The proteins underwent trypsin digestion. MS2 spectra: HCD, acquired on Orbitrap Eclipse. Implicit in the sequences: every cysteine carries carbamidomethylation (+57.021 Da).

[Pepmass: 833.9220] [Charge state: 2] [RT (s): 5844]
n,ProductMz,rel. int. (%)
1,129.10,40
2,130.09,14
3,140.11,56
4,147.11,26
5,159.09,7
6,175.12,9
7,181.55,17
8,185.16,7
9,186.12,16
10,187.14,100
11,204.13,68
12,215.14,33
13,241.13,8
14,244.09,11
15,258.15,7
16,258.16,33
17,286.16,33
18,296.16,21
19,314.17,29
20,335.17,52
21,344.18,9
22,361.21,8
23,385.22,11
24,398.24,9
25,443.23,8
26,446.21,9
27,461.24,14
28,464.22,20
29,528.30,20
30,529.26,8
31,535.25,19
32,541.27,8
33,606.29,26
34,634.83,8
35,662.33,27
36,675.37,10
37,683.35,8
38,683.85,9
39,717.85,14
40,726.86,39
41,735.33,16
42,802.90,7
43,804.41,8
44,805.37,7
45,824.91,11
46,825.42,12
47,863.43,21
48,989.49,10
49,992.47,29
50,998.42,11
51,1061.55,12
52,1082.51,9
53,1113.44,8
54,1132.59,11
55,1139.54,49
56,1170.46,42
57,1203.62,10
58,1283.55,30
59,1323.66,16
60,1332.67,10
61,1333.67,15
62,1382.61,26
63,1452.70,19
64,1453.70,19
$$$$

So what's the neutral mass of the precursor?
1665.829 Da. Working: subtract the proton mass 1.00728 from the m/z, then multiply by 2.

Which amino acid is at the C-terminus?
Lysine, symbol K.

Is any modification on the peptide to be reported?
Yes. Modification entry: propionylation on K4.

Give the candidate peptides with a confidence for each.
TIEK(+56.03)FEKEAAEMGK [probable, 90%]

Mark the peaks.
187.14 (a2); 204.13 (y2); 335.17 (y3); 1139.54 (y10); 129.10 (y1-H2O); 726.86 (y12++); 215.14 (b2); 314.17 (int. EK(+56.03)); 992.47 (y9); 662.33 (y11++); 147.11 (y1); 606.29 (y6); 296.16 (int. EK(+56.03)-H2O); 863.43 (y8); 464.22 (y4); 528.30 (b4); 1453.70 (y12 isotope); 535.25 (y5); 1452.70 (y12); 735.33 (y7); 186.12 (y2-H2O); 1323.66 (y11); 1333.67 (b11 isotope); 130.09 (y1-NH3); 717.85 (y12-H2O++); 461.24 (int. EK(+56.03)F); 825.42 (p-H2O++ isotope); 1061.55 (b8); 1132.59 (b9); 824.91 (p-H2O++); 1332.67 (b11); 1203.62 (b10); 675.37 (b5); 344.18 (b3); 446.21 (y4-H2O); 443.23 (int. EK(+56.03)F-H2O); 804.41 (b6); 258.15 (int. EK)

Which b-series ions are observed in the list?
b2, b3, b4, b5, b6, b8, b9, b10 and b11.

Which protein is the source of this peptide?
Elongation factor 1-alpha 1 (EEF1A1, P68104, Homo sapiens), residues 38 to 51 (not unique: other genes encoding it, 2).